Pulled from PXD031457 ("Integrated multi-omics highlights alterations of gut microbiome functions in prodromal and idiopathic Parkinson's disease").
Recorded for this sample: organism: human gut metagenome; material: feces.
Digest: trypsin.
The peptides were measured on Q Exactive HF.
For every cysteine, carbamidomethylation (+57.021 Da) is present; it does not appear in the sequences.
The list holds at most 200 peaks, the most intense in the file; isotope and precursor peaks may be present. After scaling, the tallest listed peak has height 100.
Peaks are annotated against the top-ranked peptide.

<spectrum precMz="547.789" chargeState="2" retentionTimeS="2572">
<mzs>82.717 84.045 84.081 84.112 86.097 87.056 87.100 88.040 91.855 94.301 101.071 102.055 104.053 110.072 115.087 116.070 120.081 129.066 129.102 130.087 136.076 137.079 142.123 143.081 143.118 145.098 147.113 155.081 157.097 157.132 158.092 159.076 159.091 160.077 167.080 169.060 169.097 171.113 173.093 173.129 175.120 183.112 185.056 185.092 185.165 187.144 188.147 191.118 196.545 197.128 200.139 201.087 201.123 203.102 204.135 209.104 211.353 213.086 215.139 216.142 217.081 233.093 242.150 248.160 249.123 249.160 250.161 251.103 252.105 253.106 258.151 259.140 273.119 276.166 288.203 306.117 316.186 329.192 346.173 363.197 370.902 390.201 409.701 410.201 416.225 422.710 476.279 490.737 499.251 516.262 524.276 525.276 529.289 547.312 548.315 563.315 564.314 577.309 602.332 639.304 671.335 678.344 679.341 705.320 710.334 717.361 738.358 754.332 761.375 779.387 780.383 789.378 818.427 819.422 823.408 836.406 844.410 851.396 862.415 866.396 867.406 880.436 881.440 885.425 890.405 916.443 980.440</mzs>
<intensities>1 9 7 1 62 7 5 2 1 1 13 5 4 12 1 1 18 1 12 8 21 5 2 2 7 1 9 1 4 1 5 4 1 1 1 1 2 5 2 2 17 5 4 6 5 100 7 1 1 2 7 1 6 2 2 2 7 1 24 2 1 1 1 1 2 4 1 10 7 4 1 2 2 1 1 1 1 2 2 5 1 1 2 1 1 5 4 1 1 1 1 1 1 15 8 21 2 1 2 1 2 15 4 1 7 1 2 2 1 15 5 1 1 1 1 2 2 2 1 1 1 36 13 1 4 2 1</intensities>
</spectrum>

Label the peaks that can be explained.
86.097 (immonium L/I); 87.100 (immonium L/I 13C); 88.040 (immonium D); 158.092 (y1-NH3+); 173.129 (int. SL-CO); 175.120 (y1+); 183.112 (int. SL-H2O); 185.092 (int. TT-H2O); 187.144 (a2+); 188.147 (a2+ 13C); 197.128 (b2-H2O+); 201.123 (int. SL); 203.102 (int. TT); 215.139 (b2+); 216.142 (b2+ 13C); 217.081 (int. TD); 258.151 (y2-H2O+); 259.140 (y2-NH3+); 276.166 (y2+); 316.186 (b3+); 346.173 (y3-NH3+); 363.197 (y3+); 390.201 (y7++); 476.279 (y4+); 563.315 (y5+); 564.314 (y5+ 13C); 678.344 (y6+); 679.341 (y6+ 13C); 761.375 (y7-H2O+); 779.387 (y7+); 780.383 (y7+ 13C); 862.415 (y8-H2O+); 880.436 (y8+); 881.440 (y8+ 13C)

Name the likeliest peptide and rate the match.
TLTTDSLSTR
Conf.: 99%

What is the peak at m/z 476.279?
The signal at m/z 476.279 is annotated y4+: the last 4 residues (LSTR), charge 1+.